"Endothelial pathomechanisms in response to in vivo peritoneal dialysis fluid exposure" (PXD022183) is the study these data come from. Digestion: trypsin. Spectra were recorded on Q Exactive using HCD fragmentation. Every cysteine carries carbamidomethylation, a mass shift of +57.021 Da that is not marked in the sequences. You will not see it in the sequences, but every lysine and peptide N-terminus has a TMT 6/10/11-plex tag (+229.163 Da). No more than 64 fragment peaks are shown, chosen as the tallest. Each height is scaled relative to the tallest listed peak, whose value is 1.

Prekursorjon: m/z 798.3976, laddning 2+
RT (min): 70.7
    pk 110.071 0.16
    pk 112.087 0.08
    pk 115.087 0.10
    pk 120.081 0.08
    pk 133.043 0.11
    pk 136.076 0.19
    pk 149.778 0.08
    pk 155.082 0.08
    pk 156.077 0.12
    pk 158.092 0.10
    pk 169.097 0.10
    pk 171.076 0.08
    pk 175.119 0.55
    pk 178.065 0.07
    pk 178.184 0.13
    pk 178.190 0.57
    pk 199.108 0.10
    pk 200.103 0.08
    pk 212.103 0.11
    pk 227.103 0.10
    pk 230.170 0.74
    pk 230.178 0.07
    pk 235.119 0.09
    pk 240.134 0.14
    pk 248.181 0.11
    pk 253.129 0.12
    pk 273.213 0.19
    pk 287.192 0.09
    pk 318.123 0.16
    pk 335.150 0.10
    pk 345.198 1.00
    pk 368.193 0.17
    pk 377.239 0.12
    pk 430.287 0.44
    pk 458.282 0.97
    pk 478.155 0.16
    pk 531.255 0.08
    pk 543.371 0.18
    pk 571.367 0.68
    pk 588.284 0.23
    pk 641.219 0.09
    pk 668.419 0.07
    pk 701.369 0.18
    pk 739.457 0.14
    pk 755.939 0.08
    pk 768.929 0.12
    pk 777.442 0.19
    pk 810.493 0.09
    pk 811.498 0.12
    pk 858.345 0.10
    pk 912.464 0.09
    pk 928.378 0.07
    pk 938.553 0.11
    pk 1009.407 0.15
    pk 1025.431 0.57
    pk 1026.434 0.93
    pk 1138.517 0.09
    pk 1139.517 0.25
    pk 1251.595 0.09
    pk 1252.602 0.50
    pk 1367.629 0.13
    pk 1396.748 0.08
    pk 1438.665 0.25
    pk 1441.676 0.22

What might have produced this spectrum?
DLLPAAQYCCR, 0.99

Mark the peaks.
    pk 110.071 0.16 ?
    pk 112.087 0.08 imm. R-NH3
    pk 115.087 0.10 ?
    pk 120.081 0.08 ?
    pk 133.043 0.11 imm. C(cam)
    pk 136.076 0.19 imm. Y
    pk 149.778 0.08 ?
    pk 155.082 0.08 ?
    pk 156.077 0.12 ?
    pk 158.092 0.10 y1-NH3
    pk 169.097 0.10 PA internal
    pk 171.076 0.08 ?
    pk 175.119 0.55 y1
    pk 178.065 0.07 ?
    pk 178.184 0.13 ?
    pk 178.190 0.57 ?
    pk 199.108 0.10 ?
    pk 200.103 0.08 AQ internal
    pk 212.103 0.11 ?
    pk 227.103 0.10 ?
    pk 230.170 0.74 whole tag
    pk 230.178 0.07 ?
    pk 235.119 0.09 ?
    pk 240.134 0.14 PAA internal
    pk 248.181 0.11 ?
    pk 253.129 0.12 ?
    pk 273.213 0.19 ?
    pk 287.192 0.09 ?
    pk 318.123 0.16 y2-NH3
    pk 335.150 0.10 y2
    pk 345.198 1.00 b1
    pk 368.193 0.17 PAAQ internal
    pk 377.239 0.12 ?
    pk 430.287 0.44 a2
    pk 458.282 0.97 b2
    pk 478.155 0.16 y3-NH3
    pk 531.255 0.08 PAAQY internal
    pk 543.371 0.18 a3
    pk 571.367 0.68 b3
    pk 588.284 0.23 ?
    pk 641.219 0.09 y4-NH3
    pk 668.419 0.07 b4
    pk 701.369 0.18 ?
    pk 739.457 0.14 b5
    pk 755.939 0.08 ?
    pk 768.929 0.12 ?
    pk 777.442 0.19 ?
    pk 810.493 0.09 b6
    pk 811.498 0.12 ?
    pk 858.345 0.10 ?
    pk 912.464 0.09 ?
    pk 928.378 0.07 y7
    pk 938.553 0.11 b7
    pk 1009.407 0.15 ?
    pk 1025.431 0.57 y8
    pk 1026.434 0.93 ?
    pk 1138.517 0.09 y9
    pk 1139.517 0.25 ?
    pk 1251.595 0.09 y10
    pk 1252.602 0.50 ?
    pk 1367.629 0.13 ?
    pk 1396.748 0.08 ?
    pk 1438.665 0.25 ?
    pk 1441.676 0.22 ?

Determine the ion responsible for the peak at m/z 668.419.
It is b4 at m/z 668.419: the first 4 residues (DLLP), charge 1+.

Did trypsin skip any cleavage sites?
No missed cleavages.

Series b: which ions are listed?
b1, b2, b3, b4, b5, b6 and b7.